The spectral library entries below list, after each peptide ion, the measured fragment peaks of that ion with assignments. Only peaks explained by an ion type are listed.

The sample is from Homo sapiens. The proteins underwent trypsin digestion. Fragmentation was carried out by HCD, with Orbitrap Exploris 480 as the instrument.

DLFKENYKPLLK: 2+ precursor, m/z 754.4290
120.080; 519 F immonium
129.102; 999 y1-H2O
130.086; 120 y1-NH3
136.076; 207 Y immonium
147.112; 278 y1
183.151; 116 int PL-CO
201.123; 458 a2
211.143; 167 int PL
229.118; 398 b2
260.196; 238 y2
276.171; 268 int FK
470.334; 683 y4
566.841; 256 y9++
633.332; 160 b5
640.373; 295 y10++
745.424; 158 p-H2O++
745.914; 184 p-NH3++
761.500; 110 y6
875.537; 233 y7
910.439; 139 b7
986.573; 120 y8-H2O
1004.578; 560 y8
1038.525; 173 b8
1132.676; 228 y9
Est. probability: 0.99

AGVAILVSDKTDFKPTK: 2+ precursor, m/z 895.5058
129.102; 283 y1-H2O
147.113; 172 y1
228.134; 487 b3
248.160; 108 y2
271.177; 272 a4
299.171; 890 b4
327.204; 120 y3-H2O
345.213; 999 y3
384.257; 290 a5
412.254; 553 b5
473.308; 141 y4
497.346; 162 a6
525.338; 339 b6
781.945; 184 y14++
886.993; 102 p-NH3++
964.550; 134 y8
1166.609; 638 y10
1170.624; 136 b12
1171.627; 168 b12 iso1
1265.674; 590 y11
1317.704; 106 b13
1378.764; 475 y12
1445.797; 233 b14
Est. probability: 0.99

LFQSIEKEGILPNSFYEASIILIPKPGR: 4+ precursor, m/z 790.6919
120.081; 261 F immonium
136.076; 60 Y immonium
212.103; 158 int PN
233.164; 214 a2
261.159; 104 b2
299.136; 80 int PNS
329.192; 163 y3
458.241; 62 b4-H2O
554.340; 999 y5
634.687; 168 y17+++
667.426; 243 y6
728.927; 108 y13++
738.312; 67 int PNSFYE
780.507; 231 y7
845.980; 71 y15++
846.479; 104 b7
893.593; 244 y8
903.006; 77 y16++
951.527; 300 y17++
1006.682; 56 y9
1032.532; 173 b9
1093.709; 146 y10
1145.616; 239 b10
1164.735; 91 y11
1293.786; 68 y12
Est. probability: 0.99

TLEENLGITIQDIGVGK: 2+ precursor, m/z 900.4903
129.102; 85 y1-H2O
187.144; 739 a2
204.134; 384 y2
215.139; 465 b2
244.091; 82 int EN
259.091; 118 int EE
303.202; 79 y3
344.181; 205 b3
355.125; 132 int EEN-H2O
360.223; 480 y4
373.134; 162 int EEN
458.223; 108 int TIQD
473.224; 106 b4
473.309; 231 y5
486.218; 84 int LEEN
570.236; 130 b5-NH3
587.263; 95 b5
588.339; 181 y6
683.326; 94 b6-NH3
699.369; 93 y7-NH3
700.353; 173 b6
716.393; 234 y7
740.344; 103 b7-NH3
829.475; 182 y8
930.522; 707 y9
1043.609; 185 y10
1100.628; 999 y11
1213.708; 212 y12
1327.753; 156 y13
1456.805; 115 y14
1585.838; 77 y15
Est. probability: 0.99

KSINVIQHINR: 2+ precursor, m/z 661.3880
110.071; 999 H immonium
158.092; 21 y1-NH3
175.118; 77 y1
539.300; 30 y4
667.362; 28 y5
780.454; 62 y6
879.519; 24 y7
993.557; 45 y8
1106.641; 20 y9
Est. probability: 0.99